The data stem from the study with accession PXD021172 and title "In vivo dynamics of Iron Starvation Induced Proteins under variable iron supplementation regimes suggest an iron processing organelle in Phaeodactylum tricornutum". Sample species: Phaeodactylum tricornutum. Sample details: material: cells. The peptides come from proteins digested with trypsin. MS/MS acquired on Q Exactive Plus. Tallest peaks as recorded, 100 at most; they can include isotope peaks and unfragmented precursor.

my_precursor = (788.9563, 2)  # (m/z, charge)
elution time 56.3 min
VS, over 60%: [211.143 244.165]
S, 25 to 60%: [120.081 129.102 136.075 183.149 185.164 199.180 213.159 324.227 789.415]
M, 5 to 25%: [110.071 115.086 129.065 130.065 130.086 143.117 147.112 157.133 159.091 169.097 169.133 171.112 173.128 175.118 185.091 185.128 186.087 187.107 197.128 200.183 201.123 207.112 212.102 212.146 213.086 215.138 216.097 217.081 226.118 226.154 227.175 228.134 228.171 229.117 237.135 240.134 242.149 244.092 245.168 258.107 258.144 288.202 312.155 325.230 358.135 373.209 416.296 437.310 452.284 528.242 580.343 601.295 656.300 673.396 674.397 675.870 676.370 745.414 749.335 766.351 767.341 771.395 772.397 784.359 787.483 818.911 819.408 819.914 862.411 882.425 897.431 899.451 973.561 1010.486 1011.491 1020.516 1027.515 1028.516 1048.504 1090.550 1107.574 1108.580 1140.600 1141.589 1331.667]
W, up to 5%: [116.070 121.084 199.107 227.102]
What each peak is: 244.165 -> y2, 129.102 -> y1-H2O, 199.180 -> a2, 324.227 -> b3, 147.112 -> y1, 771.395 -> y8, 227.175 -> b2, 226.154 -> y2-H2O, 1010.486 -> y10-NH3, 1027.515 -> y10, 245.168 -> y2 13C, 675.870 -> y13(2+), 899.451 -> y9, 1140.600 -> y11, 130.086 -> y1-NH3, 452.284 -> int PLIQ, 601.295 -> y6, 1011.491 -> y10-NH3 13C, 580.343 -> int PLIQQ, 772.397 -> y8 13C, 676.370 -> y13(2+) 13C, 1028.516 -> y10 13C, 437.310 -> b4, 325.230 -> b3 13C, 358.135 -> int NGAD, 244.092 -> int GAD, 882.425 -> y9-NH3, 200.183 -> a2 13C
Candidate sequences:
  ILPLIQQGLNGADPK	0.99
Mods: none
Molecular formula: C71H121N19O21
Calculated monoisotopic mass: 1575.8984 Da
Share of listed intensity explained: 37%
Backbone bonds with an ion: 9 of 14
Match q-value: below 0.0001
Residues whose order the peaks leave open: G8-L9, N10-D13